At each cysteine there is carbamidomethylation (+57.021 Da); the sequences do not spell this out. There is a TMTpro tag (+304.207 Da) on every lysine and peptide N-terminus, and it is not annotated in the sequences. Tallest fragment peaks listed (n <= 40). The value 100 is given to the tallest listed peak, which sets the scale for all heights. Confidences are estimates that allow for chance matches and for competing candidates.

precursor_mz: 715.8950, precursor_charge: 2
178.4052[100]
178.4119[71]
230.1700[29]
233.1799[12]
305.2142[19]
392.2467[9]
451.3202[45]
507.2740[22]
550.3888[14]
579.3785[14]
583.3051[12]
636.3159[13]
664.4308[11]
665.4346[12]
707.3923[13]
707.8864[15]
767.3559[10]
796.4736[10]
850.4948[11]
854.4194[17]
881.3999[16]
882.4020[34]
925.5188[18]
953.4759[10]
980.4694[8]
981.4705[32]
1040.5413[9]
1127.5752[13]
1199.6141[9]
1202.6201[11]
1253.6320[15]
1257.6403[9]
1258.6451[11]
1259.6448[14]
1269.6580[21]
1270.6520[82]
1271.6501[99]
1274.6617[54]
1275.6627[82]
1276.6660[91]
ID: SDEMNVK
Assignment confidence: 90%
Next best: nothing close
Mods: only the fixed ones
Molecular formula: C48[13C]14H105N11[15N]4O20S
Theoretical neutral mass: 1429.7732 Da
Precursor mass error: +1.6 ppm
Share of listed intensity explained: 15%
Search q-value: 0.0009
Explained peaks: whole tag at 305.2142; b1+ at 392.2467; y1+ at 451.3202; b2+ at 507.2740; y2+ at 550.3888; b3+ at 636.3159; y3+ at 664.4308; b4+ at 767.3559; b5+ at 881.3999; b6+ at 980.4694

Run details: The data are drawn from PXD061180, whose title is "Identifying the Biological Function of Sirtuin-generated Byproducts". Taxonomy: Homo sapiens. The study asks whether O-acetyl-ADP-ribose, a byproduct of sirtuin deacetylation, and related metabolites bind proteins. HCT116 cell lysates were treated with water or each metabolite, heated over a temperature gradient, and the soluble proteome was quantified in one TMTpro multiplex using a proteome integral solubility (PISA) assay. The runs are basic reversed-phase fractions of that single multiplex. Sample details: strain: HCT116; material: cell lysate; extract: soluble fraction after 48-58 °C heat gradient; multiplexed treatments: water control, O-acetyl-ADP-ribose, ADP-ribose, nicotinamide, NAD, AMP (1 mM each). The enzyme used for digestion was trypsin. Spectra were acquired by HCD fragmentation; the instrument was Orbitrap Fusion Lumos.